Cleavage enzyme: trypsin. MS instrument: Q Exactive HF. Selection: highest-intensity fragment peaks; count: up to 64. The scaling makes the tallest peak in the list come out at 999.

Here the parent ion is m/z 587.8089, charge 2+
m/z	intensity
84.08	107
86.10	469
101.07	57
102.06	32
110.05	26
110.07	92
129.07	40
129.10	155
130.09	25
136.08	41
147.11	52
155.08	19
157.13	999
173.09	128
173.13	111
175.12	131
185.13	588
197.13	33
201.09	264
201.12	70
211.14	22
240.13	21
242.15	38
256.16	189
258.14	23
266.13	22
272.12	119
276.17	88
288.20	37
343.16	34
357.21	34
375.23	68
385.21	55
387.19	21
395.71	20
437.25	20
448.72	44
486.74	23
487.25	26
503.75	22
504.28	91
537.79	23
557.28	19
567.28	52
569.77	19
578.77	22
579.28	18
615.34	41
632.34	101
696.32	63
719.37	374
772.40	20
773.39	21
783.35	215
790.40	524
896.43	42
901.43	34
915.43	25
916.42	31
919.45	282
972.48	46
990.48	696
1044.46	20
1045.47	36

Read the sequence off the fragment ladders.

Precursor record: m/z 587.8089 | charge 2+ | neutral mass 1173.603 Da.

From a start of water plus a proton (19.018), the y ions read from the C-terminal end:
y1 175.12: +156.10 = R
y2 276.17: +101.05 = T
y3 375.23: +99.06 = V
y4 504.28: +129.05 = E
y5 632.34: +128.06 = Q
y6 719.37: +87.03 = S
y7 790.40: +71.03 = A
y8 919.45: +129.05 = E
y9 990.48: +71.03 = A
MH+ exceeds the last y ion by 184.13, corresponding to a gap (could be A + L/I, in either order)

Stepping through the b ions from the N-terminus, beginning from a proton (1.007):
b2 185.13: +184.12 = a gap (could be A + L/I, in either order)
b3 256.16: +71.03 = A
b4 385.21: +129.05 = E

Reading, N- to C-terminus: <184.12>AEASQEVTR (unresolved stretches are given as masses).

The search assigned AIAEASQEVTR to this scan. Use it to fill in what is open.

AI accounts for the 184.12 gap (calc. 184.121).
Whole peptide: calculated 1173.599 Da, measured 1173.603.

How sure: high
Peak identities: 86.10 is L/I immonium | 101.07 is Q immonium | 102.06 is E immonium | 157.13 is a2 | 173.09 is internal AE-28 | 173.13 is internal VT-28 | 175.12 is y1 | 185.13 is b2 | 201.09 is internal AE | 201.12 is internal VT | 256.16 is b3 | 272.12 is internal AEA | 276.17 is y2 | 357.21 is a4 | 375.23 is y3 | 385.21 is b4 | 387.19 is y7-17^2+ | 395.71 is y7^2+ | 486.74 is y9-18^2+ | 487.25 is y4-17 | 504.28 is y4 | 632.34 is y5 | 719.37 is y6 | 772.40 is y7-18 | 773.39 is y7-17 | 783.35 is b8-17 | 790.40 is y7 | 901.43 is y8-18 | 919.45 is y8 | 972.48 is y9-18 | 990.48 is y9